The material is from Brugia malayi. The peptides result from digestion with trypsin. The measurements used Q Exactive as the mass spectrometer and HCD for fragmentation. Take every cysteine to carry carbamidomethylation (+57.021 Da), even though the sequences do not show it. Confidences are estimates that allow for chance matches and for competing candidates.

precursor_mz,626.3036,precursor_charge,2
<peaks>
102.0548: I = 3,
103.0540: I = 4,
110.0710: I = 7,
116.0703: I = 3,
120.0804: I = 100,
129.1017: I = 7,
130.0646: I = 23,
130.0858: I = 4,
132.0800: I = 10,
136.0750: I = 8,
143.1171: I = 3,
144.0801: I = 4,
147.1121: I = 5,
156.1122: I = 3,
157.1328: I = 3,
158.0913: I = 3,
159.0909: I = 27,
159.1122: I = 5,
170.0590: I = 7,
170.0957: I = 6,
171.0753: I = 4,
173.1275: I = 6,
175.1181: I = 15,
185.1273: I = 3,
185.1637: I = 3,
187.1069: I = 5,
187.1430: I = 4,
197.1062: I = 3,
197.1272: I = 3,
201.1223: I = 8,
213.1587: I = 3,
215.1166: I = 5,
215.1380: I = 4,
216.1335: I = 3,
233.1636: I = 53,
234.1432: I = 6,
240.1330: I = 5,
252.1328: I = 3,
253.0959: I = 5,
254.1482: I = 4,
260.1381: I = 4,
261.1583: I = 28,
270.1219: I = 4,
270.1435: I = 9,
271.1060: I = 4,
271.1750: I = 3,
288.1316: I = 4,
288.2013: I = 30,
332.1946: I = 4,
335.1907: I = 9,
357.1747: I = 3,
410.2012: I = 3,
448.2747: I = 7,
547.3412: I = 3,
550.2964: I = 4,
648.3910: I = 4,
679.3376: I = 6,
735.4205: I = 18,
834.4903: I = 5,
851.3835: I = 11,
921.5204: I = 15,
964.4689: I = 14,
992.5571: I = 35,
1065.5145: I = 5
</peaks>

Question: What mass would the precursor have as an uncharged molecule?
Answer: Using (m/z − 1.00728) × 2, the mass is 1250.593 Da.

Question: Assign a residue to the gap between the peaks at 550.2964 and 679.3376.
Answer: Spacing 129.0412 -> glutamate (E), residue mass 129.0426.

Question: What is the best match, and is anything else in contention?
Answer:
* WTLGDEFDIR 0.99

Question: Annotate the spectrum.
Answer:
102.0548 → immonium E
120.0804 → immonium F
158.0913 → y1-NH3
159.0909 → immonium W
175.1181 → y1
260.1381 → a2
270.1219 → b2-H2O
271.1750 → y2-NH3
288.1316 → b2
288.2013 → y2
550.2964 → y4
679.3376 → y5
851.3835 → y7
964.4689 → y8
1065.5145 → y9
Likely interfering peptide: FLASVSTVLTSK, charge 2, m/z 626.86; its peaks: y1 147.1121, y2 234.1432, b2 261.1583, b3 332.1946, y3 335.1907, y4 448.2747, y5 547.3412, y6 648.3910, y7 735.4205, y8 834.4903, y9 921.5204, y10 992.5571